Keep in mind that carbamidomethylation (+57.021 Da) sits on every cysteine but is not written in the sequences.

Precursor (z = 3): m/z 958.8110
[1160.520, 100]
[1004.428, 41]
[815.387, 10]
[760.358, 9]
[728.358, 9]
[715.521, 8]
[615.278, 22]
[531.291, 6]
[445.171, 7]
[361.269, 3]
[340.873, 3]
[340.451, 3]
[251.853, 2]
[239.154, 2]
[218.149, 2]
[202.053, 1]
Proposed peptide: [Formyl]-GFDPLGLSKPSEFVVIGVDENDQNAAK
Probability: 40%
Next best: something unlisted (prob. 60%)
Peak annotations: {"y2": 218.149, "b4": 445.171, "y5": 531.291, "b6": 615.278, "b7": 728.358, "y7": 760.358, "b8": 815.387, "y9": 1004.428, "y11": 1160.520}

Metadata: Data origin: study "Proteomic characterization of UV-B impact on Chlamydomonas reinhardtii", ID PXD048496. The material is from Chlamydomonas reinhardtii. Sample conditions: material: cells, membrane-enriched pellet; treatment: UV-B; time: 16 h; medium: High Salt Medium. Enzymatic digestion was performed using trypsin. MS used: Q Exactive HF.